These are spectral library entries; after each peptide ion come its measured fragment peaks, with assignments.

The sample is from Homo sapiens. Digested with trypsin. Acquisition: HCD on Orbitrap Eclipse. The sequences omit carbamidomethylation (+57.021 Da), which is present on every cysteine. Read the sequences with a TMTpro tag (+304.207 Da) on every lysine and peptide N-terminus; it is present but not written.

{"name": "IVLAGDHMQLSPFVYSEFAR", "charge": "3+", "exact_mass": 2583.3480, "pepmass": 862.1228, "mz": [873.535, 110.071, 505.801, 1115.550, 181.612, 491.804, 1202.582, 175.119, 418.298, 517.367, 630.450, 1315.664, 305.214, 390.303, 571.322, 484.324, 230.170, 245.128, 635.350, 1443.725, 579.834, 344.196, 701.488, 217.133, 1306.578, 1213.073, 609.298, 120.081, 451.320, 482.798, 557.324, 726.403, 1574.765, 1566.907, 772.360, 393.224, 1563.890, 1427.712, 871.431, 1018.497, 758.509, 158.092, 225.098, 1568.908, 1426.700, 269.106, 354.213, 381.151, 197.128, 1051.489, 1098.532, 169.133, 1567.756, 599.350, 118.820, 136.075, 636.335, 496.795, 332.160, 125.510, 1562.874, 562.315, 1425.721, 854.460], "relInt": [100, 86, 78, 62, 58, 51, 45, 45, 44, 38, 31, 28, 23, 22, 21, 20, 20, 20, 19, 18, 17, 17, 15, 14, 12, 12, 12, 11, 11, 11, 11, 11, 10, 10, 10, 10, 9, 9, 9, 9, 9, 9, 8, 8, 8, 8, 7, 7, 7, 7, 7, 7, 7, 7, 7, 7, 6, 6, 6, 6, 6, 6, 6, 6], "ann": ["b6", "imm H", "b7++", "y9", "", "", "y10", "y1", "b1", "b2", "b3", "y11", "intact tag", "a1", "b8++", "", "", "PF internal", "b9++", "y12", "", "PFV internal", "b4", "PF-CO internal", "", "", "y5", "imm F", "", "", "", "b11-H2O++", "y13", "", "y6", "y3", "", "y12-NH3 isotope", "y7", "y8", "b5", "y1-NH3", "", "", "y12-NH3", "HM internal", "", "AGDH internal", "", "", "y9-NH3", "", "", "", "", "imm Y", "", "b7-H2O++", "SPF internal", "", "", "b8-H2O++", "y12-H2O", ""]}
Confidence: 99%

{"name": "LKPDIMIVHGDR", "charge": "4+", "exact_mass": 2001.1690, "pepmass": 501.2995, "mz": [531.843, 588.385, 425.804, 484.226, 653.905, 583.294, 175.119, 242.616, 451.319, 347.167, 548.372, 110.071, 696.378, 305.214, 531.342, 476.278, 827.417, 388.251, 213.087, 418.298, 388.288, 274.690, 639.381, 120.081, 623.346, 751.404, 1152.579, 237.134, 171.113, 547.369, 467.199, 639.908, 181.609, 148.876, 587.885, 425.303, 274.188, 292.151, 230.170, 653.404, 450.317, 902.542, 411.806, 195.087, 907.559, 574.388, 461.304, 424.193, 940.500, 310.114, 148.881, 710.446, 217.137, 473.340, 327.141, 595.351, 148.871, 199.107, 166.061, 390.303, 158.092, 906.556, 292.104, 326.171], "relInt": [100, 44, 34, 32, 26, 25, 19, 19, 19, 18, 14, 14, 14, 13, 13, 11, 11, 10, 10, 9, 9, 9, 8, 7, 7, 7, 6, 6, 6, 6, 6, 6, 5, 5, 4, 4, 4, 4, 4, 4, 4, 4, 4, 4, 4, 3, 3, 3, 3, 3, 3, 3, 3, 3, 3, 3, 3, 3, 3, 3, 2, 2, 2, 2], "ann": ["b4++", "b5++", "b2++", "y4", "b6++", "y5", "y1", "y4++", "", "y3", "", "imm H", "y6", "intact tag", "", "", "y7", "", "PD internal", "b1", "", "", "", "", "", "", "y10", "VH internal", "", "", "y4-NH3", "", "", "", "", "", "", "y5++", "", "", "", "", "", "HG internal", "", "", "", "", "y8", "HGD internal", "", "b7++", "", "", "", "", "", "", "", "a1", "y1-NH3", "", "", "PDI internal"]}
Confidence: 99%

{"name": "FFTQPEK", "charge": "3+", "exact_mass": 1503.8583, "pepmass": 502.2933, "mz": [452.283, 451.320, 677.415, 120.081, 599.351, 305.214, 580.362, 424.288, 682.388, 339.211, 571.356, 700.398, 230.170, 110.071, 562.352, 199.107, 181.609, 341.698, 388.288, 136.076, 312.163, 350.211, 433.273, 209.092, 231.113, 181.097, 828.457, 451.280, 575.392, 376.251, 461.304, 656.372, 227.102, 323.225, 233.180, 565.363, 599.806, 171.076, 675.416, 717.426, 434.257, 212.103, 327.700, 542.785, 574.388, 406.262, 175.119, 232.177, 450.318, 259.086, 546.357, 672.404, 788.449, 267.109, 704.433, 404.283, 420.241, 394.235, 230.113, 562.328, 445.273, 248.194, 281.679, 287.081], "relInt": [100, 50, 46, 44, 41, 32, 30, 22, 21, 15, 14, 13, 12, 11, 10, 10, 8, 7, 7, 6, 6, 6, 5, 5, 5, 5, 5, 5, 5, 5, 5, 4, 4, 4, 4, 4, 4, 4, 4, 4, 4, 4, 4, 3, 3, 3, 3, 3, 3, 3, 3, 3, 3, 3, 3, 3, 3, 3, 3, 3, 3, 2, 2, 2], "ann": ["b1", "y1", "y3", "imm F", "b2", "intact tag", "y2", "a1", "b3-H2O", "y3++", "a2", "b3", "", "", "y2-H2O", "PE-CO internal", "", "", "", "", "", "", "", "PE-H2O internal", "", "", "b4", "", "", "", "", "", "PE internal", "", "", "", "", "", "", "", "", "TQ-H2O internal", "", "", "", "", "", "", "", "", "", "a3", "y4-NH3", "", "", "", "", "y4-H2O++", "TQ internal", "", "", "", "y2-H2O++", ""]}
Confidence: 98%

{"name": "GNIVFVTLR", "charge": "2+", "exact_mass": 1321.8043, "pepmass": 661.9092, "mz": [1162.671, 1167.689, 1165.681, 1164.681, 1161.671, 175.119, 688.430, 589.362, 835.499, 728.429, 156.077, 476.278, 213.098, 581.361, 418.298, 841.512, 411.199, 181.613, 344.719, 120.081, 1093.644, 1150.665, 1145.648, 110.071, 561.367, 635.387, 1144.648, 230.170, 372.224, 1149.664, 1148.660, 934.565, 734.454, 1018.601, 912.550, 305.214, 961.582, 271.176, 700.434, 187.144, 158.092, 488.319, 330.181, 847.538, 288.203, 389.250, 1035.613, 1147.657, 1194.679, 215.139, 1193.674, 362.236, 1190.668, 1118.647, 1091.636, 1124.664, 1017.600, 418.253, 233.180, 390.303, 1090.635, 1075.624, 944.552, 1122.657], "relInt": [100, 84, 72, 49, 46, 42, 40, 38, 31, 26, 25, 21, 18, 16, 16, 14, 14, 13, 13, 13, 12, 11, 10, 10, 9, 9, 9, 9, 9, 9, 9, 8, 8, 8, 7, 7, 7, 7, 7, 7, 6, 6, 6, 6, 6, 6, 6, 6, 6, 6, 5, 5, 5, 5, 5, 4, 4, 4, 4, 4, 4, 4, 4, 4], "ann": ["", "", "", "", "", "y1", "b4", "b3", "b5", "", "", "b2", "", "", "", "", "", "", "", "imm F", "", "", "", "", "a3", "y5", "", "", "y3-NH3", "", "", "b6", "y6", "", "", "intact tag", "y8", "y2-NH3", "", "", "y1-NH3", "y4", "", "y7", "y2", "y3", "b7", "", "", "", "", "b1", "", "", "", "", "b7-H2O", "", "", "", "", "", "y8-NH3", ""]}
Confidence: 99%

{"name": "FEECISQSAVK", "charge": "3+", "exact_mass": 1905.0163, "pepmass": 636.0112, "mz": [451.318, 870.394, 550.386, 710.365, 779.386, 181.611, 581.323, 708.454, 621.423, 420.239, 983.478, 452.281, 842.399, 285.118, 390.197, 633.386, 533.323, 305.213, 216.096, 355.686, 1052.500, 1070.509, 230.169, 923.543, 181.060, 198.086, 505.329, 955.482, 618.368, 450.315, 199.070, 233.179, 535.760, 435.701, 268.091, 409.755, 201.122, 364.199, 819.415, 564.402, 892.469, 852.383, 562.748, 175.118, 343.142, 616.314, 303.128, 1033.510, 836.510, 702.445, 962.472, 269.123, 727.389, 388.286, 682.369, 643.304, 819.489, 118.607, 321.208, 168.959, 692.357, 406.260, 526.754, 120.080], "relInt": [100, 92, 66, 56, 43, 36, 34, 34, 28, 27, 24, 23, 15, 15, 14, 12, 12, 12, 11, 11, 11, 10, 8, 8, 7, 6, 6, 6, 6, 6, 6, 6, 6, 5, 5, 5, 5, 5, 5, 5, 5, 4, 4, 4, 4, 4, 4, 4, 4, 4, 4, 3, 3, 3, 3, 3, 3, 3, 3, 3, 3, 3, 3, 3], "ann": ["y1", "b4", "y2", "b3", "", "", "b2", "y4", "y3", "", "b5", "b1", "a4", "SQS-H2O internal", "", "", "", "intact tag", "SQ internal", "", "b6-H2O", "b6", "", "y6", "", "SQ-H2O internal", "", "a5", "", "", "", "", "", "", "", "y5-H2O++", "IS internal", "", "", "", "", "b4-H2O", "", "", "", "", "SQS internal", "", "y5", "", "", "", "", "", "a3", "", "y5-NH3", "", "", "", "b3-H2O", "", "", "imm F"]}
Confidence: 99%

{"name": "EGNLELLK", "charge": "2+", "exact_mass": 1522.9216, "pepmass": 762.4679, "mz": [847.446, 451.319, 181.610, 960.530, 230.170, 434.256, 605.320, 564.403, 677.487, 1073.614, 305.214, 1366.797, 1363.791, 1368.808, 718.404, 175.118, 753.912, 684.374, 806.529, 690.409, 732.408, 1362.792, 819.452, 556.310, 233.180, 555.306, 1219.716, 969.543, 491.278, 406.261, 232.176, 1090.673, 577.325, 753.419, 388.287, 1303.672, 932.535, 483.322, 968.539, 1321.733, 376.251, 179.169, 683.872, 1207.603, 919.613, 1302.674, 835.423, 1294.761, 834.421, 931.492, 1306.690, 376.288, 1206.609, 967.535, 1308.692, 243.133, 418.297, 943.501, 1212.619, 1189.592, 533.324, 930.489, 1193.602, 253.121], "relInt": [100, 89, 62, 58, 46, 46, 46, 43, 36, 34, 33, 32, 31, 29, 29, 25, 24, 23, 21, 19, 17, 16, 15, 15, 14, 13, 13, 12, 12, 12, 11, 11, 11, 10, 10, 10, 10, 10, 9, 9, 9, 9, 8, 8, 7, 7, 7, 7, 7, 7, 6, 6, 6, 6, 6, 6, 6, 6, 6, 5, 5, 5, 5, 5], "ann": ["b5", "y1", "", "b6", "", "b1", "b3", "y2", "y3", "b7", "intact tag", "", "", "", "b4", "", "", "", "y4", "a4", "", "", "a5", "", "", "", "", "", "b2", "a1", "", "y7", "a3", "", "", "", "a6", "", "", "", "", "", "", "", "y5", "", "", "", "", "", "", "", "", "", "", "LE internal", "", "b6-NH3", "", "", "", "", "", ""]}
Confidence: 99%